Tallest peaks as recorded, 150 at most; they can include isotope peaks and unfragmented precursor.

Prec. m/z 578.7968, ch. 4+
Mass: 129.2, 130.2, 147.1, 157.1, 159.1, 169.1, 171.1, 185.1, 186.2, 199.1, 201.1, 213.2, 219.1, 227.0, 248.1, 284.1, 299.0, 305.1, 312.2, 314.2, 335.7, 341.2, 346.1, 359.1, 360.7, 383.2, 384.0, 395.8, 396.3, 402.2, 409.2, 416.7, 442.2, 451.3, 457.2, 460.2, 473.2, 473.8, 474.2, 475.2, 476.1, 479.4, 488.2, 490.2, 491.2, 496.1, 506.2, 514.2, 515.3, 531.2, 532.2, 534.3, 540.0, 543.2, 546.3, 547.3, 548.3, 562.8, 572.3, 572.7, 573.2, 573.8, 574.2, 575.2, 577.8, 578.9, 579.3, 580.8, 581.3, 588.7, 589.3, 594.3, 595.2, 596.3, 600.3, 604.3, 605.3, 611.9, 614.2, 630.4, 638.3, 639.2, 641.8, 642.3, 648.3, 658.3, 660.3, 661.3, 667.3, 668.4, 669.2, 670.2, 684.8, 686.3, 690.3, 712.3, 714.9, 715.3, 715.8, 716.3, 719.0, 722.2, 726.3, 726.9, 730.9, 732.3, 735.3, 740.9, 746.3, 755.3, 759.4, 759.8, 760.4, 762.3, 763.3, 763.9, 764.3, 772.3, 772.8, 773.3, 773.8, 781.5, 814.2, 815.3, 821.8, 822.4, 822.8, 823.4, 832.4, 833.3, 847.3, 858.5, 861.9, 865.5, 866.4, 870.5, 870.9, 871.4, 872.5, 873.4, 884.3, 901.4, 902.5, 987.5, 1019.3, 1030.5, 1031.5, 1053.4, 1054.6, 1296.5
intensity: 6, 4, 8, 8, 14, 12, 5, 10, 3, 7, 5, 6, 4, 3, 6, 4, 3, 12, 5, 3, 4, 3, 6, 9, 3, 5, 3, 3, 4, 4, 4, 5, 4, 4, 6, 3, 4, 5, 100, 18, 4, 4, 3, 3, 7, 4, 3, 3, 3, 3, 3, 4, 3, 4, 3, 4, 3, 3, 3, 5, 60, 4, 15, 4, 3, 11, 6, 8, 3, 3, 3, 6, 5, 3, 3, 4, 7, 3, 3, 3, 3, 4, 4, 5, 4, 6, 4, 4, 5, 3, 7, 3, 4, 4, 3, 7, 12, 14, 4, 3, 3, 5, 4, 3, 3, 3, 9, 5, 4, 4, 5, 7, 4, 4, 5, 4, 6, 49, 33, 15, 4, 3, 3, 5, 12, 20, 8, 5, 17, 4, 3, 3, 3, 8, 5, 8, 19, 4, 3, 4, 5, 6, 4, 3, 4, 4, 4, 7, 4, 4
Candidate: RSDDVPVDIERPTPPFWGTK (confident)
Mods: none; Molecular formula: C104H158N28O32; Precursor error: -0.7 ppm; Bond coverage: 14 of 19; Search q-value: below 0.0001; Protein: Methionine synthase (Tery_1073, Q116Y2); Organism: Trichodesmium erythraeum; Measured neutral mass: 2311.158 Da; Order not shown by the fragments: R1-D3, I9-R11, P12-T13
Annotated peaks: 147.1 = y1, 248.1 = y2, 305.1 = y3, 491.2 = y4, 638.3 = y5, 735.3 = y6, 832.4 = y7, 1030.5 = y9, 715.3 = y12^2, 772.3 = y13^2, 822.4 = y14^2, 870.9 = y15^2, 359.1 = b3, 474.2 = b4, 573.2 = b5, 884.3 = b8, 159.1 = immonium W, 475.2 = b4 iso1, 833.3 = y7 iso1

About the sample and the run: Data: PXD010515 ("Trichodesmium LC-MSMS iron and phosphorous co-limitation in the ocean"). Organism of origin: Trichodesmium erythraeum IMS101. Experimental condition: strain: IMS101. The proteins were cleaved with trypsin. MS instrument: Orbitrap Fusion. Fragment tolerance: 0.5 m/z.